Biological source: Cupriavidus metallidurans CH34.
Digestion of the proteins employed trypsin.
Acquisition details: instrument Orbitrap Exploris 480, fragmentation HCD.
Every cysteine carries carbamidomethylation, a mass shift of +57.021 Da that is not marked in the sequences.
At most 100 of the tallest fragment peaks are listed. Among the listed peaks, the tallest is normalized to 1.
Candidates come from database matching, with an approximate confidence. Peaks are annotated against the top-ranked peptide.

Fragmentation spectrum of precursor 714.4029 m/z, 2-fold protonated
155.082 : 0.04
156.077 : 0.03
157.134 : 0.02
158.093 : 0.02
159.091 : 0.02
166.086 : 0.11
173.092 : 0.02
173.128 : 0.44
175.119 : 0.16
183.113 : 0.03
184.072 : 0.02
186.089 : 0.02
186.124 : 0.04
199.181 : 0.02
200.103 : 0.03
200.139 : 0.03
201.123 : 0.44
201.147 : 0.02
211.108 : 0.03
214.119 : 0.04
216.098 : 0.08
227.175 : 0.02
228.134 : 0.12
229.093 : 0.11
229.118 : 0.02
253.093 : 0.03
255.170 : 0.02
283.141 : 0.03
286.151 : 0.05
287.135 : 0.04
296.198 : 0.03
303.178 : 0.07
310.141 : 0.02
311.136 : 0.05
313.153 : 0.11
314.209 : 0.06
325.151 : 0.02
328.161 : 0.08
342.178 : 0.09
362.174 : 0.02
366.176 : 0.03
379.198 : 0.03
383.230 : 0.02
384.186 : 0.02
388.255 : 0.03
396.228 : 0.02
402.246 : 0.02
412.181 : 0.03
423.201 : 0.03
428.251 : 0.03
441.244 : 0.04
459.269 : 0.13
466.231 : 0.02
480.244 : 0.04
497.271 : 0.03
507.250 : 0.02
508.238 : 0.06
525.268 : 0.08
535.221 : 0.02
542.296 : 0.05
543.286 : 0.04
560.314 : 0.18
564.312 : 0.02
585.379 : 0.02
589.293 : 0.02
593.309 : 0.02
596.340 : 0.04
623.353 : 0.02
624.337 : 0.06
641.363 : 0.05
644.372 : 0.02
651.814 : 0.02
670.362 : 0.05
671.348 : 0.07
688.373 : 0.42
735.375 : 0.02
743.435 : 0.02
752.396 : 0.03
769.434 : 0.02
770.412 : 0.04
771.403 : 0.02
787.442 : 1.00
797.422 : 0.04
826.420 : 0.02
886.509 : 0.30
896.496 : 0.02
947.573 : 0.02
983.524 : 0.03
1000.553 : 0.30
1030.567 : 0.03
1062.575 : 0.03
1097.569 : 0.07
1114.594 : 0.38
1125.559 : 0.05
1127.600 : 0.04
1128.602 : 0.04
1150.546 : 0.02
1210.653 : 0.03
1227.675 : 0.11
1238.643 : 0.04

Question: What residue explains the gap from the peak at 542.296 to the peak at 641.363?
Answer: The residue matching the gap of 99.067 is valine (V), residue mass 99.068.

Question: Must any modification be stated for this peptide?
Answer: None to report.

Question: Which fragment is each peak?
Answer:
175.119  y1+
303.178  y2+
402.246  y3+
459.269  y4+
560.314  y5+
688.373  y6+
787.442  y7+
886.509  y8+
1000.553  y9+
1114.594  y10+
1227.675  y11+
201.123  b2+
314.209  b3+
428.251  b4+
542.296  b5+
641.363  b6+
158.093  y1-NH3+
286.151  y2-NH3+
543.286  y5-NH3+
670.362  y6-H2O+
671.348  y6-NH3+
769.434  y7-H2O+
770.412  y7-NH3+
983.524  y9-NH3+
1097.569  y10-NH3+
1210.653  y11-NH3+
183.113  b2-H2O+
296.198  b3-H2O+
525.268  b5-NH3+
623.353  b6-H2O+
624.337  b6-NH3+
173.128  a2+
186.124  internal NV-CO
199.181  internal LL-CO
200.139  internal LN-CO
214.119  internal NV
227.175  internal LL
228.134  internal LN
229.093  internal NN
287.135  internal QTG
328.161  internal NNV
342.178  internal LNN
441.244  internal LNNV

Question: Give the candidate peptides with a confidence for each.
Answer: SLLNNVVQTGVQR (99%)

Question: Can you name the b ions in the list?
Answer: b2, b3, b4, b5 and b6.

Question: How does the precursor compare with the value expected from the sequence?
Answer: +1.4 ppm, based on a calculated m/z of 714.4019.

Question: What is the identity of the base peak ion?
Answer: m/z 787.442, ion y7+, the last 7 residues (VQTGVQR), charge 1+.